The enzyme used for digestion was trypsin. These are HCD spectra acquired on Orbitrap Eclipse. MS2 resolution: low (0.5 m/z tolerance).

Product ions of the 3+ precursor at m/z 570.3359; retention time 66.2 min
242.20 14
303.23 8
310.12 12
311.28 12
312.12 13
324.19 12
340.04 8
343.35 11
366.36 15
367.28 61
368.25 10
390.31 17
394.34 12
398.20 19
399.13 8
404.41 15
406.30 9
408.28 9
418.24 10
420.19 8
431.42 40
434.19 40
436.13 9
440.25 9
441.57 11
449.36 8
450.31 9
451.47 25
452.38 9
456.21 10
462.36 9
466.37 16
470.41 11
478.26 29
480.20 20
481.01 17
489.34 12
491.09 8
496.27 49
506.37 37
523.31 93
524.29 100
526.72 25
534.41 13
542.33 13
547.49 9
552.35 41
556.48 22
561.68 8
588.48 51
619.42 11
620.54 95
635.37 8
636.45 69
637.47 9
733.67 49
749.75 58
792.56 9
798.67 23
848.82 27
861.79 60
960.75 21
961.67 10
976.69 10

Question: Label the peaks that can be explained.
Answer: 303.23 = y3, 466.37 = y4, 523.31 = y5, 636.45 = y6, 749.75 = y7, 848.82 = y8, 976.69 = y9, 404.41 = b1, 620.54 = b3, 733.67 = b4, 861.79 = b5, 960.75 = b6, 449.36 = y4-NH3, 637.47 = y6 13C, 961.67 = b6 13C

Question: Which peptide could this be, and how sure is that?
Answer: [TMTpro]-VSELQVLLGYAGR [confident, 99%]

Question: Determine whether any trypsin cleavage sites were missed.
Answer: None.

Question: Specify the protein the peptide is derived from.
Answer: E3 SUMO-protein ligase PIAS1 (Pias1, O88907), residues 16 to 28.